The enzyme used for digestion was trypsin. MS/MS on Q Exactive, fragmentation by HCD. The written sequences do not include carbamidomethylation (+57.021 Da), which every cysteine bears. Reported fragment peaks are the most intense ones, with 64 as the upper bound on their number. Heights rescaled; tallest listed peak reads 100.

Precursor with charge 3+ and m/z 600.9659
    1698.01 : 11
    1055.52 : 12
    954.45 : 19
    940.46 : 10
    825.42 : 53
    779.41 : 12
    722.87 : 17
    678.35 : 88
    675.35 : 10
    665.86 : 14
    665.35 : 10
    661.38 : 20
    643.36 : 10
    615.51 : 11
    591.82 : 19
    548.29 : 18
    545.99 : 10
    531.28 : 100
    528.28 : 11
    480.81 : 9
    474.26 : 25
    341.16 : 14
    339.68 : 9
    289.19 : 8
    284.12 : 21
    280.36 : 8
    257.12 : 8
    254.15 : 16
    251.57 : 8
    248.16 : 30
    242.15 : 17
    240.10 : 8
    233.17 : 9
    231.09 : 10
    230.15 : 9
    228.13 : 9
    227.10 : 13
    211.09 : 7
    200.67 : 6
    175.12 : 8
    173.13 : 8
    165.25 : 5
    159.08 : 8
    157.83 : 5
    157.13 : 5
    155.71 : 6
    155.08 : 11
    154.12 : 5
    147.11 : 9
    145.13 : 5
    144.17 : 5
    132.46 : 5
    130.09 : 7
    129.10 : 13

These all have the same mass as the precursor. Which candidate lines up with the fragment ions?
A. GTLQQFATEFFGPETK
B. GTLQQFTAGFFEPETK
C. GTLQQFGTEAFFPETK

GTLQQFATEFFGPETK, option A. Compare the matched b and y ions: 12 for A, 7 for B and 6 for C.

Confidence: 99%
Interpreted peaks: y(1)-H2O (129.10), y(1)-NH3 (130.09), y(1) (147.11), int(GP) (155.08), b(2) (159.08), int(PE) (227.10), y(2)-H2O (230.15), int(LQ) (242.15), y(2) (248.16), b(3)-H2O (254.15), int(QQ) (257.12), int(GPE) (284.12), y(6)^2 (339.68), y(4) (474.26), b(5) (528.28), y(5) (531.28), b(6) (675.35), y(6) (678.35), y(7) (825.42), y(8) (954.45), y(9) (1055.52)